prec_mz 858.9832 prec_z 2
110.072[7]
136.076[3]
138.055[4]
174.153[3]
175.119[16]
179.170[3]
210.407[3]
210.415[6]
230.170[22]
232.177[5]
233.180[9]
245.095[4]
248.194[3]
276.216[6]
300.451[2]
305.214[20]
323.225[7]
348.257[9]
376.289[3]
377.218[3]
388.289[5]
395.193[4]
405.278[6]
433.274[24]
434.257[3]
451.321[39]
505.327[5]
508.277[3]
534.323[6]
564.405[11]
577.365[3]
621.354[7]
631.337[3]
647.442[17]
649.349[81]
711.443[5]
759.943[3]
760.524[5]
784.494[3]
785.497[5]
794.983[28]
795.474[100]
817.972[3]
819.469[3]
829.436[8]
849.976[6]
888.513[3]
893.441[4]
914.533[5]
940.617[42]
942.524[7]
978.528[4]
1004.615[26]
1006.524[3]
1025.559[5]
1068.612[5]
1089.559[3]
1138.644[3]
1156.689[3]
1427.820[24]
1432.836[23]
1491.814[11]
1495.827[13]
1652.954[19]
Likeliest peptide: (+304.21)-QTDPM(+15.99)IM(+15.99)LK(+304.21) (0.99)
PTMs: a TMTpro tag on the N-terminus, oxidation on M5, oxidation on M7 and a TMTpro tag on K9
Elemental formula: C62[13C]14H131N13[15N]4O22S2
Monoisotopic mass: 1715.9447 Da
Error: +4.2 ppm
Share of listed intensity explained: 40%
Bonds covered: 7 of 8
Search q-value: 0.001
From protein: WD40 repeat-containing protein SMU1 (SMU1, Q2TAY7)
Measured neutral mass: 1715.952 Da
Assignments:
- 451.32: y1
- 564.41: y2
- 711.44: y3
- 1068.61: y6
- 433.27: b1
- 534.32: b2
- 649.35: b3
- 893.44: b5
- 1006.52: b6
- 647.44: y3-CH4SO
- 760.52: y4-CH4SO
- 1004.62: y6-CH4SO
- 631.34: b3-H2O
- 829.44: b5-CH4SO
- 942.52: b6-CH4SO
- 1089.56: b7-CH4SO
- 405.28: a1
- 621.35: a3
- 978.53: a6
- 849.98: precursor-H2O²⁺
- 305.21: whole tag

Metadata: The sample material stems from Homo sapiens. Cleaved with trypsin. Measured on Q Exactive HF-X. The software merged each recognised isotope cluster into one peak at charge 1.